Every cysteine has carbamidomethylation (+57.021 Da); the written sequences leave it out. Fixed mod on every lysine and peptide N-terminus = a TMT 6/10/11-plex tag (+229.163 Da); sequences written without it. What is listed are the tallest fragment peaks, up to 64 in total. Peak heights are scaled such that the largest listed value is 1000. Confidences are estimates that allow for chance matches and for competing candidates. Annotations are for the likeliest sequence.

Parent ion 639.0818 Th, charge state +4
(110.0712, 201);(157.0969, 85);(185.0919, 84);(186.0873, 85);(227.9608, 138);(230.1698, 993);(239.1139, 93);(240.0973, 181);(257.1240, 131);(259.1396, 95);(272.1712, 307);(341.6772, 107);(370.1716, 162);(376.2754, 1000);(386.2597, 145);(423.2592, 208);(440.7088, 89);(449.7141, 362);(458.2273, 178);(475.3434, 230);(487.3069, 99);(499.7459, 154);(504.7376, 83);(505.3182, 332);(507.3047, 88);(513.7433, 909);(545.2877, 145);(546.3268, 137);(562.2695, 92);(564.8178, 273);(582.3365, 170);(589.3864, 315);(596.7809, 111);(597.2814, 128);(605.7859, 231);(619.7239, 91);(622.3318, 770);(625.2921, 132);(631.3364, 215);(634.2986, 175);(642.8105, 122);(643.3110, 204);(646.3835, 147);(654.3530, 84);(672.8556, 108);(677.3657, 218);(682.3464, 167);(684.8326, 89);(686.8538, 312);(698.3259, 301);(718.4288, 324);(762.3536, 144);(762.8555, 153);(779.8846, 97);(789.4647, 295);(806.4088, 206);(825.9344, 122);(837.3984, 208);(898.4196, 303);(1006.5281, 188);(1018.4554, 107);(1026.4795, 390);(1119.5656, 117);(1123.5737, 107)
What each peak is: 376.2754 [y1], 230.1698 [whole tag], 513.7433 [b7^2+], 1026.4795 [b7], 449.7141 [b6^2+], 718.4288 [y4], 589.3864 [y3], 898.4196 [b6], 698.3259 [b11^2+], 789.4647 [y5], 605.7859 [b9^2+], 475.3434 [y2], 110.0712 [immonium H], 634.2986 [b10^2+], 682.3464 [b4], 370.1716 [internal-QPSG], 762.8555 [b12^2+ iso1], 545.2877 [b3], 762.3536 [b12^2+], 625.2921 [b10-H2O^2+], 257.1240 [internal-QQ], 597.2814 [b9-H2O^2+ iso1], 596.7809 [b9-H2O^2+], 341.6772 [b4^2+], 239.1139 [internal-HT], 562.2695 [b8^2+], 440.7088 [b6-H2O^2+], 157.0969 [internal-PS-CO], 186.0873 [internal-GQ], 185.0919 [internal-PS], 654.3530 [a4], 504.7376 [b7-H2O^2+]
Proposed sequence: SNNHTDQPSGQQQLAENVK (very strong, 99%)
Chemical formula: C100[13C]8H175N31[15N]2O38
Calculated mass: 2552.2985 Da
Precursor mass error: -0.2 ppm
Bond coverage: 14 of 18
From protein: Fragile X messenger ribonucleoprotein 1 homolog (Fmr1, Q9NFU0)
Protein's organism: Drosophila melanogaster
Order not fixed by the main ion series: S1-N3, T5-D6, Q13-L14

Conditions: The sample under study is from Drosophila melanogaster. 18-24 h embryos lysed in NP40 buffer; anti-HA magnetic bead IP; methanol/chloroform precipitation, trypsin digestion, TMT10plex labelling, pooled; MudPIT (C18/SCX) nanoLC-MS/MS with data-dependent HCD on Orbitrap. Conditions of this sample: material: embryos; time: 18-24 h after egg laying; extract: anti-HA immunoprecipitation; mixed conditions: BRWD3-HA IP and Oregon-R control IP, 3 replicates each. The protein sample was treated with trypsin for digestion. Mass spectrometer: Orbitrap Fusion. Fragmentation method: HCD.